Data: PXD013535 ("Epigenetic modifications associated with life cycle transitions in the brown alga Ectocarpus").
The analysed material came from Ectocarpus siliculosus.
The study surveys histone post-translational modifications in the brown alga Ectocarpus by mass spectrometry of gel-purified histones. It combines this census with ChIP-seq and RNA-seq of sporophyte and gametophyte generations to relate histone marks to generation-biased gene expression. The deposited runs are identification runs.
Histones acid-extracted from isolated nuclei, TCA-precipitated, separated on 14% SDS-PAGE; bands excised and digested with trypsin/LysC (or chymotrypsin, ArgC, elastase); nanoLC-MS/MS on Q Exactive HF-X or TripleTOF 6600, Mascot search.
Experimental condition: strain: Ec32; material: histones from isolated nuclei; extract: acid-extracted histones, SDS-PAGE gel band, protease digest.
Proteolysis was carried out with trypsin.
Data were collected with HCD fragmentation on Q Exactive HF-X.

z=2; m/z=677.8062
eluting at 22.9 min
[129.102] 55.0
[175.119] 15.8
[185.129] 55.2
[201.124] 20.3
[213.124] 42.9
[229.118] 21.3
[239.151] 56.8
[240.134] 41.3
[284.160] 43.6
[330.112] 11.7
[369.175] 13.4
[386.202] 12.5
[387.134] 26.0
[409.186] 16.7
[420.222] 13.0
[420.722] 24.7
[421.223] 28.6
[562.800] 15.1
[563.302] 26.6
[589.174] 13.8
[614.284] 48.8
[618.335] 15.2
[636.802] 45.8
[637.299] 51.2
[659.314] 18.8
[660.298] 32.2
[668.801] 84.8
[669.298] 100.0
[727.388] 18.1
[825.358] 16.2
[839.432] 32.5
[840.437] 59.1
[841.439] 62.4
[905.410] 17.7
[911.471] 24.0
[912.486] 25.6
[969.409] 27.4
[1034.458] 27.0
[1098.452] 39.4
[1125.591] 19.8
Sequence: QKEGSFPGDM(ox)SR (prob. 90%)
Modified residues: oxidation on M10; Calculated monoisotopic mass: 1353.5983 Da; Explained intensity: 39%; Protein: Chlorophyll binding protein (LHC, D7FKU4); Residues: 144-155; Species: Ectocarpus siliculosus; Precursor neutral mass: 1353.598 Da
Peak labels:
[129.102] 55.0 "n/a"
[175.119] 15.8 "y1"
[185.129] 55.2 "n/a"
[201.124] 20.3 "n/a"
[213.124] 42.9 "n/a"
[229.118] 21.3 "n/a"
[239.151] 56.8 "b2-18"
[240.134] 41.3 "b2-17"
[284.160] 43.6 "n/a"
[330.112] 11.7 "n/a"
[369.175] 13.4 "b3-17"
[386.202] 12.5 "b3"
[387.134] 26.0 "n/a"
[409.186] 16.7 "y3"
[420.222] 13.0 "n/a"
[420.722] 24.7 "n/a"
[421.223] 28.6 "n/a"
[562.800] 15.1 "n/a"
[563.302] 26.6 "n/a"
[589.174] 13.8 "n/a"
[614.284] 48.8 "n/a"
[618.335] 15.2 "n/a"
[636.802] 45.8 "n/a"
[637.299] 51.2 "n/a"
[659.314] 18.8 "b6-18"
[660.298] 32.2 "b6-17"
[668.801] 84.8 "prec-18^2"
[669.298] 100.0 "prec-17^2"
[727.388] 18.1 "n/a"
[825.358] 16.2 "y7"
[839.432] 32.5 "n/a"
[840.437] 59.1 "n/a"
[841.439] 62.4 "n/a"
[905.410] 17.7 "y9-64"
[911.471] 24.0 "n/a"
[912.486] 25.6 "n/a"
[969.409] 27.4 "y9"
[1034.458] 27.0 "y10-64"
[1098.452] 39.4 "y10"
[1125.591] 19.8 "n/a"